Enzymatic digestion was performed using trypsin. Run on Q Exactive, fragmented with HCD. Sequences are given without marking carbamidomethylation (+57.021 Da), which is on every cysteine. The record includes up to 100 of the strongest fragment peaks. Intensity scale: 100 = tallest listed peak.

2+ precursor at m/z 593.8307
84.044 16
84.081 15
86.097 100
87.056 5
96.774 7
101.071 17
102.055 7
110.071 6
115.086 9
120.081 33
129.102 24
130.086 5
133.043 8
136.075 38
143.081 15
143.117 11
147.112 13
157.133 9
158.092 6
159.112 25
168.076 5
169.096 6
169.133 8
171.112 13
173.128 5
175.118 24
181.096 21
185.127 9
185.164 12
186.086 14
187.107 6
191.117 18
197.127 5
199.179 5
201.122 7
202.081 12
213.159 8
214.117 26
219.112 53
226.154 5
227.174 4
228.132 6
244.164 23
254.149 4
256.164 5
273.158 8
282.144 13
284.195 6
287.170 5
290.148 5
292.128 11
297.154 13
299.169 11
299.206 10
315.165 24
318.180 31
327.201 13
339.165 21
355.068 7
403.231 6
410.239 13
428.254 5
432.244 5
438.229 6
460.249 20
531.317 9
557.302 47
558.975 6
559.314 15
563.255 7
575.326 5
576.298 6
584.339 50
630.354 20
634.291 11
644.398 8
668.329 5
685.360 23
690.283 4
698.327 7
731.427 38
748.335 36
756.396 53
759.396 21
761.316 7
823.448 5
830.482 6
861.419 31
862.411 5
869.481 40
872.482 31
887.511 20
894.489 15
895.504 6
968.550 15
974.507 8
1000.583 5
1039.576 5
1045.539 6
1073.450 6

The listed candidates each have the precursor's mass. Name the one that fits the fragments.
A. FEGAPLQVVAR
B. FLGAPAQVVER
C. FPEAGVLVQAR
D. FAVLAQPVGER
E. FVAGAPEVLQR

Answer D: FAVLAQPVGER.

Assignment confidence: 0.99
Annotated peaks:
86.097: Imm-L/I
756.396: y7+
219.112: b2+
557.302: y5+
869.481: y8+
120.081: Imm-F
318.180: b3+
175.118: y1+
685.360: y6+
630.354: b6+
460.249: y4+
191.117: a2+
101.071: Imm-Q
84.044: Imm-E-H2O
968.550: y9+
297.154: int AQP
410.239: int LAQP
102.055: Imm-E
284.195: int AVL
158.092: y1-NH3+
668.329: y6-NH3+
1039.576: y10+
254.149: int PVG
Probable co-eluting peptide: NSILEAVPTSR, charge 2, m/z 593.82; its peaks: b2+ 202.081, b3+ 315.165, y5+ 559.314, y7+ 759.396, y8+ 872.482